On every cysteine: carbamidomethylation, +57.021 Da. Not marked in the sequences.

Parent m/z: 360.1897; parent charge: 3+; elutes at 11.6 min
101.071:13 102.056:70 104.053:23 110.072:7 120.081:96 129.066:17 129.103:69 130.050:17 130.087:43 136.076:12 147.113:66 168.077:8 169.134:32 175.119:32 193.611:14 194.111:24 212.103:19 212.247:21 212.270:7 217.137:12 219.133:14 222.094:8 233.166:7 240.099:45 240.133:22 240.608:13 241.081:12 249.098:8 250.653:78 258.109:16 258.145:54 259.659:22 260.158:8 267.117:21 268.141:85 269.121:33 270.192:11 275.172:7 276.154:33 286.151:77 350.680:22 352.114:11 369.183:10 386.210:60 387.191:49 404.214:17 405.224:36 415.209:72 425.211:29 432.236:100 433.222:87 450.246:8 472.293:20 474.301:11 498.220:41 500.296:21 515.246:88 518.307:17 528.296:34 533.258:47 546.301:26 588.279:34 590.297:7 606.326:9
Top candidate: ERFIEQEK, secure
Intensity explained: 58% | Bonds covered: 6 of 7 | Protein's organism: Homo sapiens
Peaks accounted for:
mz,ion
101.071,imm(Q)
102.056,a1
120.081,imm(F)
129.103,y1-18
130.087,y1-17
147.113,y1
240.099,EQ-18 internal
258.109,EQ internal
258.145,y2-18
268.141,b2-18
269.121,b2-17
276.154,y2
286.151,b2
387.191,y3-17
404.214,y3
405.224,a3
415.209,b3-18
433.222,b3
515.246,y4-18
518.307,a4
528.296,b4-18
533.258,y4
546.301,b4

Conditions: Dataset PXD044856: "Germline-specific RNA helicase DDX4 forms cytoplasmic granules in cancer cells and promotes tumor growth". Sample organism: Homo sapiens. The sample: treatment: anti-DDX4 immunoprecipitation; extract: immunoprecipitate. The peptides result from digestion with trypsin. Measured on LTQ Orbitrap Elite (HCD).